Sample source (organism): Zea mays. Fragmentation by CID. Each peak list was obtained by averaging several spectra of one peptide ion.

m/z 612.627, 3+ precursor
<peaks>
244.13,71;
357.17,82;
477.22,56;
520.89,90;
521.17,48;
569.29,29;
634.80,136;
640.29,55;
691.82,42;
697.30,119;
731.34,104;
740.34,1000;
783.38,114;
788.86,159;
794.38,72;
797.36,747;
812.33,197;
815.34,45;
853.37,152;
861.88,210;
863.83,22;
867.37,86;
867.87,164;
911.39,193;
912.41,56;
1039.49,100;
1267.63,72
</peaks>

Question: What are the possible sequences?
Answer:
1. LENPDLDKVN(deam)GYQSDK - 0.99

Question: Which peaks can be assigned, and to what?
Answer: y13++ at 740.34, b7+ at 797.36, y15++ at 861.88, y7+ at 812.33, y8+ at 911.39, y14-NH3++ at 788.86, y15-NH3++ at 853.37, y6+ at 697.30, y13-H2O++ at 731.34, y9+ at 1039.49, b3+ at 357.17, y11+ at 1267.63, y4+ at 477.22, y5+ at 640.29, y12++ at 691.82, PDLDK internal at 569.29

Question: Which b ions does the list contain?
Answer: b3 and b7.

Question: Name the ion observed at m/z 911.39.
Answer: The ion y8+ accounts for m/z 911.39: the last 8 residues (VNGYQSDK), charge 1+.

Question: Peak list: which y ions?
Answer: y4, y5, y6, y7, y8, y9, y11, y12, y13 and y15.

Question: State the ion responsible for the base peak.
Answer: Ion: y13++. m/z: 740.34. Corresponds to the last 13 residues (PDLDKVNGYQSDK), charge 2+.